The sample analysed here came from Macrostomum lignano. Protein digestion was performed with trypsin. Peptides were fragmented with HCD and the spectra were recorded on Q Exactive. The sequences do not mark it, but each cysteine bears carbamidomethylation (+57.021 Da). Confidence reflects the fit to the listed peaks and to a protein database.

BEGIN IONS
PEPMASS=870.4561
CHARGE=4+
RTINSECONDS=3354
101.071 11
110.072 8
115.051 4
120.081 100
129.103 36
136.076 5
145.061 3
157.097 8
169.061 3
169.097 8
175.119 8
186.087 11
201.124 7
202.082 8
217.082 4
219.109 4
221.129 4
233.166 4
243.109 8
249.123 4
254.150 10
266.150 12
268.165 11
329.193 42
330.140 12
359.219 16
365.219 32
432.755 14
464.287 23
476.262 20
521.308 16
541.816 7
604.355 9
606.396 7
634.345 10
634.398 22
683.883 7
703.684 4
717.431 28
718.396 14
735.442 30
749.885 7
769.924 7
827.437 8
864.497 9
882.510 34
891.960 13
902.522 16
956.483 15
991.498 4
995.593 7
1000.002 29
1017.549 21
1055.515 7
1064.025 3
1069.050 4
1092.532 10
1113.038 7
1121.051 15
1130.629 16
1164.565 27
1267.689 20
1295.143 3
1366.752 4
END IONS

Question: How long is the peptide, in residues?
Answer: Peptide length = 34 residues.

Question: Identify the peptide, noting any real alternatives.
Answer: GVPPAVVGITFLSGGQSEEDATVHLDAINKFPGR
Posterior probability: 0.99

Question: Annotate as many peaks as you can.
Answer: 175.12 -> y1, 329.19 -> y3, 476.26 -> y4, 604.36 -> y5, 718.40 -> y6, 902.52 -> y8, 1017.55 -> y9, 1130.63 -> y10, 1267.69 -> y11, 634.35 -> y11++, 1366.75 -> y12, 683.88 -> y12++, 769.92 -> y14++, 827.44 -> y15++, 891.96 -> y16++, 956.48 -> y17++, 1000.00 -> y18++, 1064.03 -> y19++, 1092.53 -> y20++, 1121.05 -> y21++, 1164.57 -> y22++, 157.10 -> b2, 254.15 -> b3, 521.31 -> b6, 1055.52 -> y19-NH3++, 129.10 -> a2, 115.05 -> internal-GG, 145.06 -> internal-SG, 169.10 -> internal-PA, 186.09 -> internal-GQ, 201.12 -> internal-LS, 202.08 -> internal-SGG, 217.08 -> internal-SE, 221.13 -> internal-TF-CO, 243.11 -> internal-GGQ, 249.12 -> internal-TF, 266.15 -> internal-PPA, 268.17 -> internal-PAV, 330.14 -> internal-SGGQ, 365.22 -> internal-VPPA, 464.29 -> internal-PPAVV, 101.07 -> immonium Q, 110.07 -> immonium H, 120.08 -> immonium F